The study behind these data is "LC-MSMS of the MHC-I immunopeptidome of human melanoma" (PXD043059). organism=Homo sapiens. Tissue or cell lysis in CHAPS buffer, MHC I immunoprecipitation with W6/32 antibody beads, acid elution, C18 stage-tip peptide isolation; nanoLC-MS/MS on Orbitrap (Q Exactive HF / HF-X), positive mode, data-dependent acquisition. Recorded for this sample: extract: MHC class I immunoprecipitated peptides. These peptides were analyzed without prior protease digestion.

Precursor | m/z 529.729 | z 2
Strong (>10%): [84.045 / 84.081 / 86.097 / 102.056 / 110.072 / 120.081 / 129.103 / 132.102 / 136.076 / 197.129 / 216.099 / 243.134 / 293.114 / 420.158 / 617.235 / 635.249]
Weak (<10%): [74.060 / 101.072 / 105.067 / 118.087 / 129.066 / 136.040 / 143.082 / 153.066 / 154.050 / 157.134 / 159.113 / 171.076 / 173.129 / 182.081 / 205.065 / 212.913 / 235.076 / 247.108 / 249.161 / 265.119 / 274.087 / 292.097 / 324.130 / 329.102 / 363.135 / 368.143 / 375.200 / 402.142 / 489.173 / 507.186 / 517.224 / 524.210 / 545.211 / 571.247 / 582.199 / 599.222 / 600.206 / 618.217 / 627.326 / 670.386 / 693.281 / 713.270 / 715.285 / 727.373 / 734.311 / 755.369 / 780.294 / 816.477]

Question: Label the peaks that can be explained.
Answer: 136.08 -> imm Y; 86.10 -> imm L/I; 132.10 -> y1; 102.06 -> imm E; 243.13 -> y2-H2O; 84.05 -> imm E-H2O; 617.24 -> b6-H2O; 216.10 -> b2; 293.11 -> int. YE; 420.16 -> b4; 635.25 -> b6; 101.07 -> imm Q; 265.12 -> int. YE-CO; 507.19 -> b5; 489.17 -> b5-H2O; 205.07 -> int. M(ox)G; 363.14 -> b3; 402.14 -> b4-H2O; 571.25 -> b6-CH4SO; 274.09 -> int. M(ox)GS-H2O; 734.31 -> b7-CH4SO; 292.10 -> int. M(ox)GS; 780.29 -> b7-H2O; 618.22 -> b6-NH3

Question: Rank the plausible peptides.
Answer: SQM(ox)GSQYEL
ID confidence: 0.99

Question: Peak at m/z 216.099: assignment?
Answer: m/z 216.099 = b2; the first 2 residues (SQ), charge 1+.